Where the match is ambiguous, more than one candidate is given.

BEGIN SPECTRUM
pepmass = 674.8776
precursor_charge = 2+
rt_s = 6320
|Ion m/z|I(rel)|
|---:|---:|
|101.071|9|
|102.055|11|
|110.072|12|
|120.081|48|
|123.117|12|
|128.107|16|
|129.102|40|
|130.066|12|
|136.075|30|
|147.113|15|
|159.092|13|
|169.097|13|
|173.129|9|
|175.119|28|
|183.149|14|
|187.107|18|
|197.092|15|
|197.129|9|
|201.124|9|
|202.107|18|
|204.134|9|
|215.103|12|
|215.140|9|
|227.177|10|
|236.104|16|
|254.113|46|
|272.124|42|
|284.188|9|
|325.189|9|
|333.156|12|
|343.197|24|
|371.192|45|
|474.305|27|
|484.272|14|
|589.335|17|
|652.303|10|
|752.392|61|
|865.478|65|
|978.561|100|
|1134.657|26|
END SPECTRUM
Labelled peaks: y8 = 978.561, y7 = 865.478, y6 = 752.392, b3-18 = 254.113, b4 = 371.192, b3 = 272.124, Y immonium = 136.075, y1 = 175.119, y4 = 474.305, y10 = 1134.657, a4 = 343.197, a2 = 187.107, y5 = 589.335, b2-18 = 197.092, b5 = 484.272, b2 = 215.103, int(LL) = 227.177
Match: (+42.01)-ATGVLLYDLVSR (85%)
Modified residues: acetylation on the N-terminus
Intensity explained: 63%
Cleavages seen: 8 of 11
Organism: Mus musculus
Neutral mass: 1347.741 Da

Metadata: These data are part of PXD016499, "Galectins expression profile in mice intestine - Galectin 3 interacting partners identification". Organism of origin: Mus musculus. Sample conditions: strain: C57BL/6; material: jejunum enterocytes. The proteins underwent trypsin digestion. The peptide ions were fragmented by HCD.